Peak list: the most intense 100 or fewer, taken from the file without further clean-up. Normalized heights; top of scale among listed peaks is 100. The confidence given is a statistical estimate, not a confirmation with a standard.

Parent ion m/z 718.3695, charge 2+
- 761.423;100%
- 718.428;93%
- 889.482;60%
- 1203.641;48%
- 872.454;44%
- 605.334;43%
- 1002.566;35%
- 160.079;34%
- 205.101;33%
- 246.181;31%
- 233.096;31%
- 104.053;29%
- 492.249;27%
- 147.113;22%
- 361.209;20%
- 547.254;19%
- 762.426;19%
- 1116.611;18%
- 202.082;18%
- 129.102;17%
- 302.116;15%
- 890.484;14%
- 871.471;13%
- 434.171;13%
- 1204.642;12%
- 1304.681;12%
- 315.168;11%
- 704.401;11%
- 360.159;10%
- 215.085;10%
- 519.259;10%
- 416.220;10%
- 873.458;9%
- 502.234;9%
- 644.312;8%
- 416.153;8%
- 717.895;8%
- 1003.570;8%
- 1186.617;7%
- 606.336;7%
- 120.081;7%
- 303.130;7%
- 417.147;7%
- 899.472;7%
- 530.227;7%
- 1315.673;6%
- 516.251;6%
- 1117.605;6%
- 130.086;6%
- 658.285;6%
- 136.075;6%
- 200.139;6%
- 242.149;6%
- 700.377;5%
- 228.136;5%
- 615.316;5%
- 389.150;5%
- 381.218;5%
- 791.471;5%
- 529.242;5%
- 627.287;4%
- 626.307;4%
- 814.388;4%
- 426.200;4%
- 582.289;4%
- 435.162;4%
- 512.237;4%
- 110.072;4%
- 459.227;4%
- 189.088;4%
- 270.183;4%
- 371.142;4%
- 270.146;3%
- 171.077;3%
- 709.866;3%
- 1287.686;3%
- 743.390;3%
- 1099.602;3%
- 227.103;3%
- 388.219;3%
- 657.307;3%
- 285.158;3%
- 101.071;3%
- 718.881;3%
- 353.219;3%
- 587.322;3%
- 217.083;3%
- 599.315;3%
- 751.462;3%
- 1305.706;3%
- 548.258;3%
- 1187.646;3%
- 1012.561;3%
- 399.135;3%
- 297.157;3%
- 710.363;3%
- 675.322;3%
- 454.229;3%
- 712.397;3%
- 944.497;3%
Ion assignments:
147.113,y1 +K
246.181,y2 +V
361.209,y3 +D
492.249,y4 +M
605.334,y5 +L
704.401,y6 +V
761.423,y7 +G
381.218,y7++
889.482,y8 +Q
1002.566,y9 +L
1116.611,y10 +N
1203.641,y11 +S
1304.681,y12 +T
233.096,b2 +MT
434.171,b4 +SN
547.254,b5 +L
129.102,y1-H2O
130.086,y1-NH3
587.322,y5-H2O
871.471,y8-H2O
872.454,y8-NH3
1186.617,y11-NH3
215.085,b2-H2O
302.116,b3-H2O
417.147,b4-NH3
529.242,b5-H2O
530.227,b5-NH3
657.307,b6-H2O
658.285,b6-NH3
205.101,a2
519.259,a5
171.077,internal TS-H2O
189.088,internal TS
200.139,internal NL-CO
202.082,internal SN
228.136,internal NL
242.149,internal LQ
270.183,internal GVL
285.158,internal QGV
297.157,internal SNL-H2O
303.130,internal TSN
315.168,internal SNL
360.159,internal LMD
459.227,internal VLMD
101.071,imm(Q)
104.053,imm(M)
548.258,b5 isotope
606.336,y5 isotope
762.426,y7 isotope
873.458,y8-NH3 isotope
890.484,y8 isotope
1003.570,y9 isotope
1117.605,y10 isotope
1204.642,y11 isotope
Best match: MTSNLQGVLMDVK (99%)
Modified residues: none
Formula: C60H106N16O20S2
Theoretical neutral mass: 1434.7211 Da
Share of listed intensity explained: 73%
Organism: Cellulophaga lytica
Neutral mass: 1434.724 Da
Order not fixed by the main ion series: none

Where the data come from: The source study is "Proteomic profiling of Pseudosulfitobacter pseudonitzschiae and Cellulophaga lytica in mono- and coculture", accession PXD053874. The study's record names Cellulophaga lytica and Pseudosulfitobacter pseudonitzschiae. Sample details: material: cells from agar colonies; medium: RMAR agar (1.2% agar). Enzymatic digestion was performed using trypsin. Tandem mass spectra were obtained on Orbitrap Exploris 480 by means of HCD fragmentation.